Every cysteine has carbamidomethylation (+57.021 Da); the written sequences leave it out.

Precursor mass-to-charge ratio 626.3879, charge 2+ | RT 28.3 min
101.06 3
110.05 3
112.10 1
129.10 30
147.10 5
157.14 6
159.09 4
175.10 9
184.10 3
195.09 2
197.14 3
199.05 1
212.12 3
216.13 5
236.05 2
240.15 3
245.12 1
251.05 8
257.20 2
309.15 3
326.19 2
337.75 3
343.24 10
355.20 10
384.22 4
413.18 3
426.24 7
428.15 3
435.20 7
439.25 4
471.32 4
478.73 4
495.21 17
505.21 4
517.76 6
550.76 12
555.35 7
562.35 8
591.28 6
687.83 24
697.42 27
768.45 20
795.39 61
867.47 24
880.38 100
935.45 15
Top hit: KKQVAPEKPVK (prob. 95%)
Molecular formula: C57H102N16O15
Calculated mass: 1250.7711 Da
Precursor mass error: -7.8 ppm
Explained intensity: 15%
Cleavages seen: 5 of 10
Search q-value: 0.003
Stretches of unproven order: Q3-V4, P6-K8, P9-K11
Annotation: {"343.24": "y3", "697.42": "y6", "768.45": "y7", "562.35": "y10^2", "257.20": "b2", "555.35": "b5"}

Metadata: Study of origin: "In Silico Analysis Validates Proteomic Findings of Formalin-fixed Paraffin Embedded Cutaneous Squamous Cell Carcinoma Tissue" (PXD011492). Species: Homo sapiens. Sample conditions: material: skin tissue, formalin-fixed paraffin-embedded, laser-capture microdissected; clinical group: cutaneous squamous cell carcinoma tumor. Digestion: trypsin. MS/MS acquired on LTQ Orbitrap.